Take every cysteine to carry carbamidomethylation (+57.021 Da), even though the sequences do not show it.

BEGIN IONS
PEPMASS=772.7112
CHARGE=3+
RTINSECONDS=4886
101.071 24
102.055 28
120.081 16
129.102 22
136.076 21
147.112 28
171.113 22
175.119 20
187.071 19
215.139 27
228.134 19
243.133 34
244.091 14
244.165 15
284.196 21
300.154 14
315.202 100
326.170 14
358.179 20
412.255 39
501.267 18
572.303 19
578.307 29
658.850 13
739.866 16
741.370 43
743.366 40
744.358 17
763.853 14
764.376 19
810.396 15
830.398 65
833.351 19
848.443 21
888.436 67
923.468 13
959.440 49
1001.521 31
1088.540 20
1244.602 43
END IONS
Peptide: LGIQPIMM[+15.9949]SAGELESGNAGEPAK
Match probability: 0.50
Lower-ranked matches: LGIQPIM[+15.9949]MSAGELESGNAGEPAK [0.50]
Precursor neutral mass: 2315.112 Da
Peaks accounted for (top candidate):
101.071  Imm-Q
102.055  Imm-E
129.102  y1-H2O
147.112  y1
171.113  b2
187.071  internal-GE
215.139  internal-EL-CO
243.133  internal-EL
284.196  b3
300.154  internal-GEL
315.202  y3
412.255  b4
501.267  y5
572.303  y6
743.366  y8
830.398  y9
959.440  y10
1244.602  b12

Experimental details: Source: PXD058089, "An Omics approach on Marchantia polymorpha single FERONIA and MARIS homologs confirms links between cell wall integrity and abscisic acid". Sample organism: Marchantia polymorpha. Recorded for this sample: run type: fraction series; material: thallus with rhizoids; pooled conditions: Tak-1, Tak-2, Mpfer-1, Mpmri-1; extract: strong cation exchange fractionation; fraction: SCX fraction 5. Digest: trypsin. The instrument was Q Exactive Plus, and the fragmentation method was HCD.